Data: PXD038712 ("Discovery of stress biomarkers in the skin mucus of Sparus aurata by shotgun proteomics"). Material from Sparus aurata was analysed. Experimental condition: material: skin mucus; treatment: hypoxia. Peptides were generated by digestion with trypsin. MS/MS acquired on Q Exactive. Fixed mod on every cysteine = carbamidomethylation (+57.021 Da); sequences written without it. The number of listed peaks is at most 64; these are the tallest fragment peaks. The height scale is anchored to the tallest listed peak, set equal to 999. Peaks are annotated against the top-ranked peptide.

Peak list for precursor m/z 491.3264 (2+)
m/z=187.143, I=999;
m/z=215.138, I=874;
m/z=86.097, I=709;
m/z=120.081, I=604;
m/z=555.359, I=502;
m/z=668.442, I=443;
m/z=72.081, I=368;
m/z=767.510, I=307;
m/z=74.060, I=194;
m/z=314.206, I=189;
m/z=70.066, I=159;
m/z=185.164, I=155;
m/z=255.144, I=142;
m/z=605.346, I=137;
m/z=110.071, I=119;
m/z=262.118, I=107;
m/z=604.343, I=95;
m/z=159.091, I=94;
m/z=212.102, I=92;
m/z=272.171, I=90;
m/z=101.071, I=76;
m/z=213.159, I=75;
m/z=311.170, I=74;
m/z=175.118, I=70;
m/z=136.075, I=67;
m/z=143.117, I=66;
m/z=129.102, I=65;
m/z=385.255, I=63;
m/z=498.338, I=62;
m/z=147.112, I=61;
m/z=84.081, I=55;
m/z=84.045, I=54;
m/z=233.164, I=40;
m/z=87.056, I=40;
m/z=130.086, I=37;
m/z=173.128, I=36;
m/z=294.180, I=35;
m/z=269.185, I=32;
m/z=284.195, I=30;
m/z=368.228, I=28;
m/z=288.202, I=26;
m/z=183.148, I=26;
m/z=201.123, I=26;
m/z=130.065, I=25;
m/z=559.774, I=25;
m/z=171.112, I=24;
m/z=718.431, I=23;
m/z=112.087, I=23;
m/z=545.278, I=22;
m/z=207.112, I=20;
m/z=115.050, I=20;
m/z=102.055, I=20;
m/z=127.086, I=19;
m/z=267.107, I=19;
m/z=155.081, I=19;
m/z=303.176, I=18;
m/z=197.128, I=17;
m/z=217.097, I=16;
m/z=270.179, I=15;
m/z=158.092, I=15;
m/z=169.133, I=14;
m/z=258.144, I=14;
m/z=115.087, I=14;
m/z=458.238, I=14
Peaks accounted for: 70.066 = imm. P; 72.081 = imm. V; 74.060 = a1; 86.097 = imm. L/I; 112.087 = imm. R-NH3; 143.117 = int. LG-CO; 158.092 = y1-NH3; 171.112 = int. LG; 175.118 = y1; 185.164 = int. LV-CO; 187.143 = a2; 197.128 = b2-H2O; 213.159 = int. LV; 215.138 = b2; 255.144 = y2-NH3; 270.179 = int. VLG; 272.171 = y2; 284.195 = int. LGI; 314.206 = b3; 368.228 = y3-NH3; 385.255 = y3; 498.338 = y4; 555.359 = y5; 668.442 = y6; 767.510 = y7
Sequence: TLVLGILPR (secure, 99%)
Explained intensity: 71%; Backbone bonds with an ion: 7 of 8; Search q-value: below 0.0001; Stretches of unproven order: T1-L2